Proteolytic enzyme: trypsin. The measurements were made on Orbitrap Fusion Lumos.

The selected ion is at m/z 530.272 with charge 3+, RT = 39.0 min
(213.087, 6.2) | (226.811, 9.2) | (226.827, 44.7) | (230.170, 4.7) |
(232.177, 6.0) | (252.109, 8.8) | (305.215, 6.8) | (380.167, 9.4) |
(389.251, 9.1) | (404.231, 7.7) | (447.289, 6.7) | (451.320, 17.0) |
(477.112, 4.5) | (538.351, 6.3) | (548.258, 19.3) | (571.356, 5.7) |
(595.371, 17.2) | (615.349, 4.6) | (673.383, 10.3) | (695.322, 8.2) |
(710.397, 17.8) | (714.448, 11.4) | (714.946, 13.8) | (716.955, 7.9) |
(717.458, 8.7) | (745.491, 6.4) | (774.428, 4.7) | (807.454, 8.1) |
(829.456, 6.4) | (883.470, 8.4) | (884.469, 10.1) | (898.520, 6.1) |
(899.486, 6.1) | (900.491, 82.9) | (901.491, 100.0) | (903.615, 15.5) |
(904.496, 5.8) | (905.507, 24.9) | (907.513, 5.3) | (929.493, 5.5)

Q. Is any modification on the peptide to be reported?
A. Yes. Modification(s): a TMTpro tag on K13.

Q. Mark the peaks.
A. 451.32 is y(1), 538.35 is y(2), 595.37 is y(3), 710.40 is y(4), 807.45 is y(5), 404.23 is y(5) 2+, 252.11 is b(2), 380.17 is b(4), 548.26 is b(6), 695.32 is b(7), 305.22 is intact tag

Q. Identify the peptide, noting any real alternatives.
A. HNGAPAFSPDGSK(+304.21) (99%)

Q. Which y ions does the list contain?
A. y1, y2, y3, y4 and y5.